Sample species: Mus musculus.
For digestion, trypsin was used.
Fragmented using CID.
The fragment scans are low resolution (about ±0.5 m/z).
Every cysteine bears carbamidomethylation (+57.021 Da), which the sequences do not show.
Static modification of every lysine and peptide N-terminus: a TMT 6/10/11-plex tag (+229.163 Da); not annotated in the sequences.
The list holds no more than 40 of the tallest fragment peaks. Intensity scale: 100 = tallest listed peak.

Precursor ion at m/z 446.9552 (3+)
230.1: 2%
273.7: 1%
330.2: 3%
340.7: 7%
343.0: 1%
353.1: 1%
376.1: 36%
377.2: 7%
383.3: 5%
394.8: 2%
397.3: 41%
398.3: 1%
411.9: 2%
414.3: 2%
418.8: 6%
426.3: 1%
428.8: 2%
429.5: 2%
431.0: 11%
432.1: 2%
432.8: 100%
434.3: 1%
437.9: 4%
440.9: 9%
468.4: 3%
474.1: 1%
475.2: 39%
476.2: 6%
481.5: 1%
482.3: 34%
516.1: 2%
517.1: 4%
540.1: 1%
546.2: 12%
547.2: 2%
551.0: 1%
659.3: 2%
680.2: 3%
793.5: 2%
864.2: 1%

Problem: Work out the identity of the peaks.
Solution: y4++ at 330.2; b4++ at 340.7; y1 at 376.1; y1 iso1 at 377.2; b5++ at 397.3; b6++ at 432.8; parent-H2O+++ at 440.9; y2 at 475.2; y2 iso1 at 476.2; b7++ at 482.3; y3 at 546.2; y3 iso1 at 547.2; b4 at 680.2

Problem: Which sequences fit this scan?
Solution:
* HLAELAVK: 0.99

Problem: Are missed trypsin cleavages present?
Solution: No.

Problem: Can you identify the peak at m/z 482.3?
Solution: The ion b7++ accounts for m/z 482.3: the first 7 residues (HLAELAV), charge 2+.